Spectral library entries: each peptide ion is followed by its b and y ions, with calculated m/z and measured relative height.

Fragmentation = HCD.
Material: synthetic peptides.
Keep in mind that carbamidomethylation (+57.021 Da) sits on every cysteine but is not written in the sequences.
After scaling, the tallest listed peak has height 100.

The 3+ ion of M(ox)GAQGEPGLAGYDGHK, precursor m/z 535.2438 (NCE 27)
147.113; 3 y1
205.064; 18 b2
276.101; 15 b3
284.172; 2 y2
310.145; 3 y5^2
338.656; 14 y6^2
341.193; 11 y3
374.175; 37 y7^2
404.160; 10 b4
430.717; 10 y8^2
456.220; 11 y4
459.227; 1 y9^2
461.181; 5 b5
507.754; 94 y10^2
590.224; 41 b6
600.786; 14 y12^2
619.283; 13 y5
664.815; 9 y13^2
676.305; 92 y6
700.334; 5 y14^2
728.844; 6 y15^2
744.298; 78 b8
747.342; 100 y7
857.382; 20 b9
860.426; 10 y8
917.448; 14 y9
928.419; 2 b10
985.441; 2 b11
1014.500; 22 y10
1200.564; 1 y12

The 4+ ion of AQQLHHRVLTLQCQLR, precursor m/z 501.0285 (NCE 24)
175.119; 8 y1
200.103; 5 b2
208.634; 1 y3^2
288.203; 17 y2
288.650; 12 y4^2
289.656; 1 b5^2
328.162; 2 b3
352.679; 8 y5^2
358.185; 1 b6^2
361.877; 1 b9^3
395.560; 8 b10^3
409.221; 1 y6^2
416.262; 32 y3
433.254; 4 b11^3
436.236; 2 b7^2
441.246; 1 b4
475.941; 35 b12^3
485.770; 3 b8^2
520.956; 1 y12^3
529.284; 4 b13^3
542.312; 8 b9^2
558.651; 1 y13^3
571.970; 1 b14^3
576.292; 100 y4
578.305; 11 b5
592.836; 70 b10^2
601.337; 7 y14^3
644.023; 2 y15^3
649.378; 70 b11^2
704.351; 15 y5
713.407; 37 b12^2
715.363; 1 b6
793.423; 3 b13^2
857.452; 1 b14^2

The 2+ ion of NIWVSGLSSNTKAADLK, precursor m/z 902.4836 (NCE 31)
147.113; 16 y1
228.134; 67 b2
260.197; 39 y2
375.224; 6 y3
414.214; 100 b3
446.261; 5 y4
513.282; 29 b4
517.298; 17 y5
600.314; 5 b5
645.393; 6 y6
646.346; 16 y13^2
695.880; 4 y14^2
770.420; 3 b7
788.920; 56 y15^2
845.462; 14 y16^2
947.516; 22 y9
1034.548; 63 y10
1147.632; 17 y11
1204.653; 39 y12
1291.685; 98 y13
1390.754; 39 y14
1544.770; 6 b15
1576.833; 6 y15